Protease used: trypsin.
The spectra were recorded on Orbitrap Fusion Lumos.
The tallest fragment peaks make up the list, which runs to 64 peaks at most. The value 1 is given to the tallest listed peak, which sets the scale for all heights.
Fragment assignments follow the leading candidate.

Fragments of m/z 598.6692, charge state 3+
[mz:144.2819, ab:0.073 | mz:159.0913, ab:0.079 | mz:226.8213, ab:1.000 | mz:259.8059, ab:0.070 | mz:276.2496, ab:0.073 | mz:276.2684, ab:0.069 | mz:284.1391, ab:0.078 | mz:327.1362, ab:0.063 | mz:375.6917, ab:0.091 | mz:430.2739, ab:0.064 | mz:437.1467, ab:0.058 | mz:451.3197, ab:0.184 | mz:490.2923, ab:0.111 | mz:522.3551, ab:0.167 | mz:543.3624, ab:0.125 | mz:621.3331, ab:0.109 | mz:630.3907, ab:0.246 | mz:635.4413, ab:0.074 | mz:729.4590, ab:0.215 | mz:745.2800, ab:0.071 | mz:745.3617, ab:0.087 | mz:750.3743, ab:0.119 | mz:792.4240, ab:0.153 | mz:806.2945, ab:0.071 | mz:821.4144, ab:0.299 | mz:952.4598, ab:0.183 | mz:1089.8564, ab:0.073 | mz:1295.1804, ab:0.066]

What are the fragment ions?
- 430.2739: y4
- 543.3624: y5 +L
- 630.3907: y6 +S
- 729.4590: y7 +V
- 490.2923: b2 +(+304.21)-AN
- 621.3331: b3 +M
- 750.3743: b4 +E
- 821.4144: b5 +A
- 952.4598: b6 +M

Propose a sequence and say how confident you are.
(+304.21)-ANMEAMLVSLAIAR
Estimated confidence: very strong

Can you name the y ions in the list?
y4, y5, y6 and y7.

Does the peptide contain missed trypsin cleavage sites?
No.